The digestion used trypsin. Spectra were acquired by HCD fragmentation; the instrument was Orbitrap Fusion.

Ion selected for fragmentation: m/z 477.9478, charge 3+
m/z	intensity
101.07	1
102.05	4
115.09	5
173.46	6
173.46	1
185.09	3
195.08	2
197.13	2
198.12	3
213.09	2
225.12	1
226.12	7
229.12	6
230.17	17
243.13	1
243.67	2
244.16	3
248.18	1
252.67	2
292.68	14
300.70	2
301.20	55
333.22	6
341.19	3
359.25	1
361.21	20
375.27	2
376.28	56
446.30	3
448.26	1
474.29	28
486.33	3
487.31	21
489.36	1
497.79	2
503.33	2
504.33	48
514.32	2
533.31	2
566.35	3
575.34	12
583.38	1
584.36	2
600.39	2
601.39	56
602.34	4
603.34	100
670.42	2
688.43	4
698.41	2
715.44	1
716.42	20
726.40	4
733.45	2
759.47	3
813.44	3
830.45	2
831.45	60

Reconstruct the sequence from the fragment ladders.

The neutral mass of the precursor (m/z 477.9478, 3+) is 1430.822 Da.

For the y series, read from the C-terminus and start from water plus a proton (19.018):
y1 376.28: +357.26 = K(+229.16)
y2 504.33: +128.05 = Q
y3 601.39: +97.06 = P
Remainder from the last y ion to MH+: 830.44 = an unresolved gap

With a proton (1.007) as the starting point, the b ladder from the N-terminus reads:
b1 361.21: +360.20 = M with the terminal +229.16
b2 474.29: +113.08 = L/I
b3 603.34: +129.05 = E
b4 716.42: +113.08 = L/I
b5 831.45: +115.03 = D
Step from the final b ion to the whole peptide (MH+ - H2O): 582.37 = an unresolved gap

matched_peptide = (tmt)-MLEIDPQK(tmt); calculated_mass = 1430.821 Da. Telling L from I takes more than these masses.

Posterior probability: 99%
Annotation: 101.07 (Q immonium); 102.05 (E immonium); 185.09 (int(DP-CO)); 198.12 (int(PQ-CO)); 213.09 (int(DP)); 225.12 (int(LE-H2O)); 226.12 (int(PQ)); 229.12 (int(ID)); 230.17 (cleaved tag); 243.13 (int(LE)); 244.16 (y2-NH3^2+); 252.67 (y2^2+); 292.68 (y3-NH3^2+); 301.20 (y3^2+); 333.22 (a1); 359.25 (y1-NH3); 361.21 (b1); 376.28 (y1); 446.30 (a2); 474.29 (b2); 486.33 (y2-H2O); 487.31 (y2-NH3); 504.33 (y2); 575.34 (a3); 583.38 (y3-H2O); 584.36 (y3-NH3); 601.39 (y3); 603.34 (b3); 688.43 (a4); 698.41 (b4-H2O); 716.42 (b4); 813.44 (b5-H2O); 831.45 (b5)